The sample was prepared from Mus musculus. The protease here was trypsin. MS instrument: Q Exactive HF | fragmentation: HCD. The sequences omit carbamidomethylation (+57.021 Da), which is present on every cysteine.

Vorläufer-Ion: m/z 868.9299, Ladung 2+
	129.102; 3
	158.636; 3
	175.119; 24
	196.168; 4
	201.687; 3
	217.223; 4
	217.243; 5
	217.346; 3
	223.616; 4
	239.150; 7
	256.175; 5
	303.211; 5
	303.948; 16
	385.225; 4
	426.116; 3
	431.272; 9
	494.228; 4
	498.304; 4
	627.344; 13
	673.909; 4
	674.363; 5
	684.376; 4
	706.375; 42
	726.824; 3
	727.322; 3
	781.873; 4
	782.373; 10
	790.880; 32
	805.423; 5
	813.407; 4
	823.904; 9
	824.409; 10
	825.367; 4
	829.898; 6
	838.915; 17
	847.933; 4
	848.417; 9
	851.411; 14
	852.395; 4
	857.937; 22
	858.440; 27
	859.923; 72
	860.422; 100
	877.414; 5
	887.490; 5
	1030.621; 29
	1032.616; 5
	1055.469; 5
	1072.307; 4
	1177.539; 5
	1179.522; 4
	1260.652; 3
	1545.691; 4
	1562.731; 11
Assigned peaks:
175.119,y1 +R
303.211,y2 +K
431.272,y3 +Q
674.363,y5 +NE
825.367,y6 +E[Cation:Na]
256.175,b2 +VR
385.225,b3 +E
498.304,b4 +L
627.344,b5 +E
684.376,b6 +G
813.407,b7 +E
1177.539,b10 +VE[Cation:Na]N
1562.731,b13 +EQK
781.873,b13²⁺
239.150,b2-NH3
1545.691,b13-NH3
859.923,prec-H2O²⁺
860.422,prec-NH3²⁺
Possible identities: {"VRELEGEVENEQKR plus a sodium ion in place of a proton (+21.982 Da), site not determined": "90%"}
Observed mass: 1735.845 Da